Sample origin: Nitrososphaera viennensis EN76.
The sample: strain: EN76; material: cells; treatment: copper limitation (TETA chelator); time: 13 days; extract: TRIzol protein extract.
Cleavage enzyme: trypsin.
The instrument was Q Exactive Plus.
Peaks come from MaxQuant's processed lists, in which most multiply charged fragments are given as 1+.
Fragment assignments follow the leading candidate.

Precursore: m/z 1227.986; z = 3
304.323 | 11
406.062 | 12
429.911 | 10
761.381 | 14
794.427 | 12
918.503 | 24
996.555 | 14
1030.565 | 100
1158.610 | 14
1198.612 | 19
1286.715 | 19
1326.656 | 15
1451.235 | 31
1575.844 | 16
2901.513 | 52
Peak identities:
ion	m/z
y_7+	761.381
y_10+ +GVI	1030.565
y_11+ +Q	1158.610
y_12+ +K	1286.715
y_15++ +SDV	794.427
y_18++ +YLK	996.555
y_26+	2901.513
y_26++	1451.235
b_9+	918.503
b_15+	1575.844
b_22++	1198.612
Proposed sequence: IGPTDALLHLSQITDDYLKSDVKQGVIVANQSSR
Estimated confidence: high, 90%
Modified residues: none
Monoisotopic mass: 3680.9374 Da
Intensity explained: 87%
Bonds covered: 9 of 33
Protein match: DNA-directed RNA polymerase subunit Rpo7 (rpoE', A0A060HG43)
Location: 107-140
Taxon: Nitrososphaera viennensis
Residues the ladder does not order: I1-L8, L10-D15, Y17-K19, S20-V22, G25-I27, V28-R34